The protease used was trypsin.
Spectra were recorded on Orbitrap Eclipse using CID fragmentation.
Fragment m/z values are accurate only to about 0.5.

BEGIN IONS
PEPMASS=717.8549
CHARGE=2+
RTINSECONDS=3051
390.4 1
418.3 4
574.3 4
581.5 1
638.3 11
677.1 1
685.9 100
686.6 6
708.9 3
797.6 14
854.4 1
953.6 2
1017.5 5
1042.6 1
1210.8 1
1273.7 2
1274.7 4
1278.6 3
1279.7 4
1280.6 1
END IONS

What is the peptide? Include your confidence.
[TMTpro]-IYTDGGMM[Oxidation]AR
Confidence: 0.90
Not ruled out: [TMTpro]-IYTDGGM[Oxidation]MAR [0.10]
Same sequence; the site is what is uncertain.

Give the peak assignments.
797.6 b4
638.3 y6
1017.5 y9
418.3 b1
708.9 p-H2O++
390.4 a1
1042.6 b7
581.5 b2

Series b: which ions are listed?
b1, b2, b4 and b7.

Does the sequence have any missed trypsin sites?
None were missed.